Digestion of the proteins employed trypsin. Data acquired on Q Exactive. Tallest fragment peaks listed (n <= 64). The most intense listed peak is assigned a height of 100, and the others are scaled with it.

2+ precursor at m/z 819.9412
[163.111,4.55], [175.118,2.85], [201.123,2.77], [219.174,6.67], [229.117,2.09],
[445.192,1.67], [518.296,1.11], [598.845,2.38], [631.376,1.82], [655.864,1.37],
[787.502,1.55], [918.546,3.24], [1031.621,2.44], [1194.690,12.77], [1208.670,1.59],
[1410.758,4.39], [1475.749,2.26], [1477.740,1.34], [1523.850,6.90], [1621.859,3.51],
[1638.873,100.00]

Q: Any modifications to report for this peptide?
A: Reportable modification: yes; dimethylation on K8.

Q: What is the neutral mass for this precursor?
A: 1637.868 Da, i.e. (m/z − 1.00728) × 2.

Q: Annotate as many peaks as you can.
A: 175.12 -> y1 | 201.12 -> a2 | 229.12 -> b2 | 445.19 -> b4 | 518.30 -> y4 | 631.38 -> y5 | 787.50 -> y6 | 918.55 -> y7 | 1031.62 -> y8 | 1194.69 -> y9 | 1410.76 -> y11 | 1523.85 -> y12 | 1638.87 -> precursor

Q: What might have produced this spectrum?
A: DLTDYLMK[+28.0313]ILTER [90%]

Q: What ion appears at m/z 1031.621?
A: The signal at m/z 1031.621 corresponds to y8, namely the last 8 residues (LMKILTER), charge 1+.